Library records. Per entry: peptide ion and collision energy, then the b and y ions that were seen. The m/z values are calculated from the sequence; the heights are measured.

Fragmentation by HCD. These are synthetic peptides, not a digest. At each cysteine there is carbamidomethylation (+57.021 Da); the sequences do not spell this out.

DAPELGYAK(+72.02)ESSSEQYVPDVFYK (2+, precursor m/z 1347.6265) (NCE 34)
[147.11] 10 (y1)
[284.12] 6 (b3)
[310.18] 12 (y2)
[413.17] 12 (b4)
[457.24] 18 (y3)
[556.31] 16 (y4)
[746.34] 7 (b7)
[768.39] 100 (y6)
[867.46] 9 (y7)
[1030.52] 8 (y8)
[1146.53] 4 (b10)
[1461.69] 5 (y12)
[1548.72] 8 (y13)
[1677.76] 4 (y14)
[1877.88] 4 (y15)

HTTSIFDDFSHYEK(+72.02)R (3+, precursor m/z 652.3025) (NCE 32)
[175.12] 72 (y1)
[239.11] 88 (b2)
[334.17] 8 (y4^2)
[344.18] 61 (b6^2)
[375.24] 61 (y2)
[402.70] 58 (y5^2)
[427.19] 19 (b4)
[446.22] 19 (y6^2)
[504.28] 50 (y3)
[519.75] 35 (y7^2)
[540.28] 35 (b5)
[576.25] 1 (b10^2)
[577.27] 30 (y8^2)
[634.78] 1 (y9^2)
[667.34] 100 (y4)
[687.35] 8 (b6)
[708.31] 51 (y10^2)
[726.31] 8 (b12^2)
[764.86] 10 (y11^2)
[790.84] 2 (b13^2)
[804.40] 36 (y5)
[808.37] 11 (y12^2)
[858.90] 38 (y13^2)
[891.43] 30 (y6)
[909.42] 20 (y14^2)
[917.40] 16 (b8)
[1038.50] 14 (y7)
[1064.47] 5 (b9)
[1151.50] 6 (b10)
[1153.53] 13 (y8)
[1268.55] 20 (y9)
[1415.62] 20 (y10)
[1528.71] 1 (y11)
[1615.74] 2 (y12)

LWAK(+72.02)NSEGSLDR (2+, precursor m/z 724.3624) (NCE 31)
[175.12] 32 (y1)
[290.15] 7 (y2)
[300.17] 74 (b2)
[371.21] 20 (b3)
[403.23] 7 (y3)
[490.26] 4 (y4)
[539.26] 3 (y9^2)
[547.28] 23 (y5)
[571.32] 6 (b4)
[574.78] 1 (y10^2)
[667.82] 5 (y11^2)
[676.33] 19 (y6)
[685.37] 1 (b5)
[763.36] 27 (y7)
[772.40] 1 (b6)
[877.40] 67 (y8)
[901.44] 1 (b7)
[1045.49] 1 (b9)
[1077.52] 41 (y9)
[1148.55] 100 (y10)
[1273.61] 1 (b11)
[1334.63] 2 (y11)

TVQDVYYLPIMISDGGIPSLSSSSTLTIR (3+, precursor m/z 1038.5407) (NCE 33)
[175.12] 66 (y1)
[201.12] 18 (b2)
[288.20] 17 (y2)
[329.18] 20 (b3)
[444.21] 25 (b4)
[951.51] 10 (y9)
[1066.57] 15 (y21^2)
[1079.54] 100 (b9)
[1192.62] 50 (b10)
[1752.85] 28 (b16)

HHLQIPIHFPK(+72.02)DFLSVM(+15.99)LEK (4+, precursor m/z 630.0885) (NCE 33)
[147.11] 30 (y1)
[258.64] 33 (b4^2)
[275.13] 43 (b2)
[276.16] 17 (y2)
[389.24] 12 (y3)
[488.78] 27 (b8^2)
[516.27] 42 (b4)
[536.27] 21 (y4)
[562.31] 21 (b9^2)
[629.35] 36 (b5)
[635.34] 33 (y5)
[722.38] 100 (y6)
[768.41] 96 (b12^2)
[835.46] 36 (y7)
[839.49] 25 (b7)
[841.94] 20 (b13^2)
[1123.62] 31 (b9)